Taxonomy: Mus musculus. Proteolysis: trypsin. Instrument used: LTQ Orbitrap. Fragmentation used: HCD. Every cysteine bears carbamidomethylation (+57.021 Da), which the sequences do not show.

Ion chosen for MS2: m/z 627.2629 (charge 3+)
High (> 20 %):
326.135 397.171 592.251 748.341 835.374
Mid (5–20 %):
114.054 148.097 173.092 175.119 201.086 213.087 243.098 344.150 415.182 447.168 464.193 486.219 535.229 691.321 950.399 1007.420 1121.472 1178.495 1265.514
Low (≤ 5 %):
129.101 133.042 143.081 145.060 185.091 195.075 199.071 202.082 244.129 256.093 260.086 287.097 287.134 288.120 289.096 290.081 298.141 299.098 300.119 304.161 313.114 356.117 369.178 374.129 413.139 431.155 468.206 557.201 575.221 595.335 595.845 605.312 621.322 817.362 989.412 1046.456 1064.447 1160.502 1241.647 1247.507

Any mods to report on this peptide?
Yes. On the peptide: acetylation on the N-terminus.

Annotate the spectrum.
175.119	y1
304.161	y2
464.193	y3
535.229	y4
592.251	y5
691.321	y6
748.341	y7
835.374	y8
950.399	y9
1007.420	y10
1064.447	y11
1121.472	y12
1178.495	y13
1265.514	y14
114.054	b1
243.098	b2
415.182	b4
486.219	b5
287.134	y2-NH3
447.168	y3-NH3
575.221	y5-NH3
817.362	y8-H2O
989.412	y10-H2O
1247.507	y14-H2O
326.135	b3-H2O
397.171	b4-H2O
468.206	b5-H2O
143.081	int. AA
145.060	int. SG
173.092	int. TA
201.086	int. AE
202.082	int. SGG
244.129	int. TAA
260.086	int. GDS
287.097	int. GGGD
288.120	int. AES
289.096	int. GAC
290.081	int. CE
133.042	Imm-C(cam)

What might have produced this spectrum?
[+42.0106]-AETAAESGGGGDSGVGACER
Confidence: 99%

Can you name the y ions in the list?
y1, y2, y3, y4, y5, y6, y7, y8, y9, y10, y11, y12, y13 and y14.

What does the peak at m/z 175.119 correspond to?
The ion y1 accounts for m/z 175.119: the last residue (R), charge 1+.

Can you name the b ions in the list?
b1, b2, b4 and b5.